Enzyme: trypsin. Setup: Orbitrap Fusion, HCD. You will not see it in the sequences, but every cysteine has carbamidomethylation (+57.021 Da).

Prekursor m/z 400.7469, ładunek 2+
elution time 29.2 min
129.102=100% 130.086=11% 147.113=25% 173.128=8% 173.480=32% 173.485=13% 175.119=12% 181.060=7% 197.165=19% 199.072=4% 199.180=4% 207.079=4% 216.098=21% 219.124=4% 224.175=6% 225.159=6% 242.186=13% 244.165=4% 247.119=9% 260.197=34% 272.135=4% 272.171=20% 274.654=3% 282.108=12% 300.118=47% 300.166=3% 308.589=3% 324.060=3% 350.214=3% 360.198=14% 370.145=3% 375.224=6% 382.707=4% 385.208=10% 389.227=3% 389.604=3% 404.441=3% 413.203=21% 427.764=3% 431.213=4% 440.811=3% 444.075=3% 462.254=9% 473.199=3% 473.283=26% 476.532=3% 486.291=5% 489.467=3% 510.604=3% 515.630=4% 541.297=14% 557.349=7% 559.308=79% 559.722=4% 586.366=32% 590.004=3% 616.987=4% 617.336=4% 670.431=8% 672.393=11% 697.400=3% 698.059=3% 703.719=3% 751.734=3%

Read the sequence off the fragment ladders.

The 2+ precursor at m/z 400.7469 corresponds to a neutral mass of 799.479 Da.

For the y series, read from the C-terminus and start from water plus a proton (19.018):
y1 147.113: +128.095 = K
y2 260.197: +113.084 = L/I
y3 375.224: +115.027 = D
y4 462.254: +87.030 = S
y5 559.308: +97.054 = P
y6 672.393: +113.085 = L/I
Delta (MH+ - last y): 128.09 = K

b series, N-terminal end first, starting from the mass of a proton (1.007):
b2 242.186: +241.179 = perhaps K + L/I (order unknown)
b? 541.297: +299.111 = residues left unassigned
Taking water and the last b ion from MH+ leaves 241.18 = perhaps K + L/I (order unknown)

We match the spectrum to KLPSDLK, calculated mass 799.480 Da. Telling L from I takes more than these masses.

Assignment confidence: very strong
Fragment annotation: y1-H2O+ (129.10), y1-NH3+ (130.09), y1+ (147.11), b2-H2O+ (224.18), b2-NH3+ (225.16), b2+ (242.19), y2+ (260.20), int PSD-H2O (282.11), int PSD (300.12), y3+ (375.22), int LPSD (413.20), y4+ (462.25), b5+ (541.30), y5+ (559.31), y6+ (672.39)